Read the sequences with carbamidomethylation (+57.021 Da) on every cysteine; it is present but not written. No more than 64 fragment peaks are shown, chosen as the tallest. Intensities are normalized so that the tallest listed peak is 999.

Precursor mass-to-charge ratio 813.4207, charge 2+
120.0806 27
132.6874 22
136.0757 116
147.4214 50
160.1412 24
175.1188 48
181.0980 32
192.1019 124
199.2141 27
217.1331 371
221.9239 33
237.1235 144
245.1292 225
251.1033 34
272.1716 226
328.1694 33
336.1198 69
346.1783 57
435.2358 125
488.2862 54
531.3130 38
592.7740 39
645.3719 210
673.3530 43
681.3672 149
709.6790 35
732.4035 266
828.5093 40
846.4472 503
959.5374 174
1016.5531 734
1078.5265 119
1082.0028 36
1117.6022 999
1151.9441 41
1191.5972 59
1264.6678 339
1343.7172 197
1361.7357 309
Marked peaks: y1 +R at 175.12, y2 +P at 272.17, y3 +Y at 435.24, y5 +PL at 645.37, y6 +S at 732.40, y7 +N at 846.45, y8 +L at 959.54, y9 +G at 1016.55, y10 +T at 1117.60, y11 +F at 1264.67, y12^2 +P at 681.37, b10 at 1078.53, b11 +L at 1191.60, y12-H2O at 1343.72, a2 at 237.12, internal PF-CO at 217.13, internal PF at 245.13, internal TPF at 346.18, immonium F at 120.08, immonium Y at 136.08
Putative IDs:
* YTPFTGLNSPLYPR (0.99)
Mods: none
Monoisotopic mass: 1624.8249 Da
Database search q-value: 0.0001
Measured neutral mass: 1624.827 Da
Residues whose order the peaks leave open: Y1-T2

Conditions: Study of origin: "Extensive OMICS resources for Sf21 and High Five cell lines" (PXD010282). Species listed for the study: Spodoptera frugiperda and Trichoplusia ni. Sample details: strain: High Five; material: cells; extract: tryptic peptides, high pH reversed-phase prefractionated; method: MaxQuant Andromeda peak list, HCD FTMS. Proteins were proteolysed with trypsin. Charge deconvolution was applied to those fragments whose charge was readable.